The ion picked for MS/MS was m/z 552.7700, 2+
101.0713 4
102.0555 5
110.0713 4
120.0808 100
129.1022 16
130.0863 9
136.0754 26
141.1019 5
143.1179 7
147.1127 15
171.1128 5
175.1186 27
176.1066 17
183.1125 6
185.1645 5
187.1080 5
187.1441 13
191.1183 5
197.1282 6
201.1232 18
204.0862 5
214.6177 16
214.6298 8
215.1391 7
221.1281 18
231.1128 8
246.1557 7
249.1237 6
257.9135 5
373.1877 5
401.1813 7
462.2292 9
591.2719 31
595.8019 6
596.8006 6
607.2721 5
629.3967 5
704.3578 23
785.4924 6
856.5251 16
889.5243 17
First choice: (pyro)-QAAFLESEAR (confidence 99%)
Modified residues: cyclisation to pyroglutamate on the N-terminus
Chemical formula: C48H73N13O17
Theoretical neutral mass: 1103.5247 Da
Explained intensity: 42%
Bond coverage: 5 of 9
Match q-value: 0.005
Measured neutral mass: 1103.525 Da
Residues whose order the peaks leave open: Q1-F4, S7-E8
Assignments:
| m/z | ion |
|---|---|
| 175.1186 | y1 |
| 246.1557 | y2 |
| 462.2292 | y4 |
| 591.2719 | y5 |
| 704.3578 | y6 |
| 401.1813 | b4 |
| 373.1877 | a4 |
| 101.0713 | immonium Q |
| 102.0555 | immonium E |
| 120.0808 | immonium F |

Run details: Protease: trypsin. The instrument used was Q Exactive HF.